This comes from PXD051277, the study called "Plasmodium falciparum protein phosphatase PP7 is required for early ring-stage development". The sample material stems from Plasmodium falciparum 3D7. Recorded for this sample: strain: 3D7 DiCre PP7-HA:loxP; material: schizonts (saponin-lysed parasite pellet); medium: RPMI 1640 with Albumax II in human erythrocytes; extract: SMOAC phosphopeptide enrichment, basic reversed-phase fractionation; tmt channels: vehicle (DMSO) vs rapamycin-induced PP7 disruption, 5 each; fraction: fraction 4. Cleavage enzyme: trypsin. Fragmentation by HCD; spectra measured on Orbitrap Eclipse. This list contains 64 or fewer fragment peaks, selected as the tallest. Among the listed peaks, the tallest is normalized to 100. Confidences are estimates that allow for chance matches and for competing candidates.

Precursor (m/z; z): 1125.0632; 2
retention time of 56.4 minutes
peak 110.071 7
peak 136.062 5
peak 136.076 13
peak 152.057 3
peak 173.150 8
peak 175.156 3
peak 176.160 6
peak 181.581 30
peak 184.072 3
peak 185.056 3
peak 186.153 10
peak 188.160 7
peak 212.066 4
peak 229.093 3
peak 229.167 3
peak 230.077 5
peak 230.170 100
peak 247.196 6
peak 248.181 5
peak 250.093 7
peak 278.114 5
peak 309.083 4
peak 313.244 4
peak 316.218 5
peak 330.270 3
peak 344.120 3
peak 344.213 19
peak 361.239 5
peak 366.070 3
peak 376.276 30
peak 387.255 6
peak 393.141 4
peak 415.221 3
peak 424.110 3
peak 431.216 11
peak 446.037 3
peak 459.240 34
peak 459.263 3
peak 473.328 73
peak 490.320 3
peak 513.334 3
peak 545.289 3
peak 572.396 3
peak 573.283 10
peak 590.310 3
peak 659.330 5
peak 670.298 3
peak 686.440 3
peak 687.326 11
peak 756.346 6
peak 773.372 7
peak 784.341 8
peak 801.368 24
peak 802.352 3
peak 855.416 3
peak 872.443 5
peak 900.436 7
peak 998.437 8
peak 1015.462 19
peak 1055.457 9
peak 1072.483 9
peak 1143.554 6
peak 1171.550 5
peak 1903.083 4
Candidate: (+229.16)-NDNNNVDGVYNDNVPK(+229.16)
Estimated confidence: 99%
Mods: a TMT 6/10/11-plex tag on the N-terminus and a TMT 6/10/11-plex tag on K16
Monoisotopic mass: 2248.1126 Da
Intensity explained: 71%
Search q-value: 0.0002
From protein: Eukaryotic translation initiation factor subunit eIF2A, putative (PF3D7_1019000, Q8IJL2)
Observed mass: 2248.112 Da
Order not shown by the fragments: Y10-D12
Ions assigned: [(136.08, "Y immonium"), (229.09, "int NN"), (230.08, "int DN"), (230.17, "intact tag"), (278.11, "int YN"), (316.22, "a1"), (344.12, "int DNN"), (344.21, "b1"), (376.28, "y1"), (393.14, "int YND"), (459.24, "b2"), (473.33, "y2"), (545.29, "a3"), (572.40, "y3"), (573.28, "b3"), (659.33, "a4"), (670.30, "b4-NH3"), (686.44, "y4"), (687.33, "b4"), (773.37, "a5"), (784.34, "b5-NH3"), (801.37, "b5"), (872.44, "a6"), (900.44, "b6"), (998.44, "b7-NH3"), (1015.46, "b7"), (1055.46, "b8-NH3"), (1072.48, "b8"), (1143.55, "a9"), (1171.55, "b9")]